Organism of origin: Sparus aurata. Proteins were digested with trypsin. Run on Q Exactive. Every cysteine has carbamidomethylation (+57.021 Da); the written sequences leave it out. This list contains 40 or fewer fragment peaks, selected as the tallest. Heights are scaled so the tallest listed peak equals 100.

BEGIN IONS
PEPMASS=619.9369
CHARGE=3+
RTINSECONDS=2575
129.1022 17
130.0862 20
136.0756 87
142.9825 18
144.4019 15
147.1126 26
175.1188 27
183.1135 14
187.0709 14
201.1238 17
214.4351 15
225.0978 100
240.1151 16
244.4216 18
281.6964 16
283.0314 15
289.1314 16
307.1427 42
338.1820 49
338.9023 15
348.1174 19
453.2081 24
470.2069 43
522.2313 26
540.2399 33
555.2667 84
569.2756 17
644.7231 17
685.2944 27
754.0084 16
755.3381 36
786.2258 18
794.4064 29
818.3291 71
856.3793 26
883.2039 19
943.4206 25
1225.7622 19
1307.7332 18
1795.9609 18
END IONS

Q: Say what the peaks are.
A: 129.1022 = y1-H2O; 130.0862 = y1-NH3; 136.0756 = imm Y; 147.1126 = y1; 187.0709 = internal-GE; 225.0978 = b2; 289.1314 = y2-H2O; 307.1427 = y2; 338.1820 = b3; 453.2081 = b4; 470.2069 = y3; 522.2313 = b5-H2O; 540.2399 = b5; 569.2756 = y4; 685.2944 = b6-H2O; 755.3381 = y6; 818.3291 = b7; 856.3793 = y7; 943.4206 = y8

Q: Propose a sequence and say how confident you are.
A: SHIDSYDPSTGEVYCK (confident)

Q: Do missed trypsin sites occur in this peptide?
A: No site was missed.